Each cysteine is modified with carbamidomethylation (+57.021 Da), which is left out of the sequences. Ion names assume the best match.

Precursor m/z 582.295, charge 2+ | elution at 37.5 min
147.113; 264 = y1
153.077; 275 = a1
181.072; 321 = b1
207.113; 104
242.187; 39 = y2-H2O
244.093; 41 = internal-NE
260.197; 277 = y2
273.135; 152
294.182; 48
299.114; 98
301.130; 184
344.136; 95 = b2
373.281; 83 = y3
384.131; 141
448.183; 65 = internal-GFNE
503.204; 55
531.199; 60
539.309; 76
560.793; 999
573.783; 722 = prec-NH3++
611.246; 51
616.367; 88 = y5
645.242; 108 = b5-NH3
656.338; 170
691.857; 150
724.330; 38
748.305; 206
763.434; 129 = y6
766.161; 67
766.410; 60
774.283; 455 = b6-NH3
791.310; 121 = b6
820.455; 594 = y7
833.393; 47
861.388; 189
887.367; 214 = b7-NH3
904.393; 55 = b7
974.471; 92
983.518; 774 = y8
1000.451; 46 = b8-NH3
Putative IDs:
1. [Carbamyl]-HYGFNEILK (good, 90%)
Modifications: carbamylation on the N-terminus | Chemical formula: C54H78N14O15 | Intensity explained: 61% | Backbone bonds with an ion: 7 of 8 | Observed mass: 1162.575 Da | Order not fixed by the main ion series: N5-E6

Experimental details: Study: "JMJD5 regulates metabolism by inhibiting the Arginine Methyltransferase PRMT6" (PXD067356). The study covers Homo sapiens and Mus musculus. Experimental condition: genotype: JMJD5 wild type. The proteins underwent trypsin digestion. Acquisition details: instrument Orbitrap Fusion Lumos, fragmentation HCD.